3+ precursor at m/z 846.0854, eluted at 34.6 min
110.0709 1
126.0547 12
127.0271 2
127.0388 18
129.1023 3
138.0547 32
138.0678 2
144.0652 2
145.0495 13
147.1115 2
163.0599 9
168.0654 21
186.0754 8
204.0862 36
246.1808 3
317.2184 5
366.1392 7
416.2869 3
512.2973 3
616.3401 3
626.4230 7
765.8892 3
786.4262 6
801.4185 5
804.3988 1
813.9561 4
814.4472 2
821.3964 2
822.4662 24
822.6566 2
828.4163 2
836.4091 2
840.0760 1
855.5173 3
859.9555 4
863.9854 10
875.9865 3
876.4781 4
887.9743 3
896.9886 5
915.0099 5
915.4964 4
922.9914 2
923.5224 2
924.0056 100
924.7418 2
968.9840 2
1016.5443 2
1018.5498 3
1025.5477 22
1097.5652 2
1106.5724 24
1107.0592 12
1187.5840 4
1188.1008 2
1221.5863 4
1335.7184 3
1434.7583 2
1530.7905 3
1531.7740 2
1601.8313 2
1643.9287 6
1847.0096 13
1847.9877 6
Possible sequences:
1. KFHVN(HexNAc2Hex3)YTQPLVAVK, 90%
Modifications: an N-glycan of composition HexNAc2Hex3 on N5; Precursor error: -0.9 ppm; Cleavages seen: 6 of 13; Observed mass: 2535.234 Da; Order not shown by the fragments: K1-V4, N5-Q8, P9-L10
Assignments: Y1^2 at 924.0056, oxonium HexNAc at 204.0862, oxonium HexNAc fragment at 138.0547, Y0^2 at 822.4662, Y3^2 at 1106.5724, Y2^2 at 1025.5477, oxonium HexNAc-2H2O at 168.0654, Y1 at 1847.0096, oxonium HexNAc-H2O at 186.0754, y6 at 626.4230, oxonium HexHexNAc at 366.1392, Y0 at 1643.9287, y3 at 317.2184, b4 at 512.2973, y2 at 246.1808, y1-H2O at 129.1023, Y1^3 at 616.3401, y4 at 416.2869, y1 at 147.1115, oxonium HexNAc fragment at 144.0652, immonium H at 110.0709

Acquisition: The study's record names Homo sapiens and Mus musculus. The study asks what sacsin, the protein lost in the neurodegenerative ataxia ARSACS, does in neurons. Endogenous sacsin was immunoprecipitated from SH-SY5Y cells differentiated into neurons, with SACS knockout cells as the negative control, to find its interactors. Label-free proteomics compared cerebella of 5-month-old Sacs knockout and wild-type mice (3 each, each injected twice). Experimental condition: strain: C57BL/6; material: cerebellum; genotype: Sacs knockout; extract: whole tissue lysate (8 M urea); method: Orbitrap Exploris 480. Proteins were subjected to digestion with trypsin. The fragments were produced by HCD.